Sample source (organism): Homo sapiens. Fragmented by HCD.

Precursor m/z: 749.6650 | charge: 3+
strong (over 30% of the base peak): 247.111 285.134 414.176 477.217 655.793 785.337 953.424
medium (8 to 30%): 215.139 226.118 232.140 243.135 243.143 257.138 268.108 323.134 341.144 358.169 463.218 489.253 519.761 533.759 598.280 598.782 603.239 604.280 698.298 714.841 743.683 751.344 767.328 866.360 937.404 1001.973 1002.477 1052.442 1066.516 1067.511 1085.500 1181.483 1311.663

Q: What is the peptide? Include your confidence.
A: FHEFHSPALEDADFDNKPM [confident, 99%]

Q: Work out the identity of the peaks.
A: {"internal LE-28": 215.139, "internal LE": 243.135, "internal NK": 243.143, "y2": 247.111, "a2": 257.138, "b2": 285.134, "internal DNK": 358.169, "b3": 414.176, "b8^2+": 477.217, "y4": 489.253, "b9^2+": 533.759, "b10^2+": 598.280, "b10^2+ isotope": 598.782, "y5": 604.280, "b11^2+": 655.793, "b5": 698.298, "y6": 751.344, "b6-18": 767.328, "b6": 785.337, "y7": 866.360, "y8": 937.404, "b8": 953.424, "y9": 1052.442, "b9": 1066.516, "y10": 1181.483}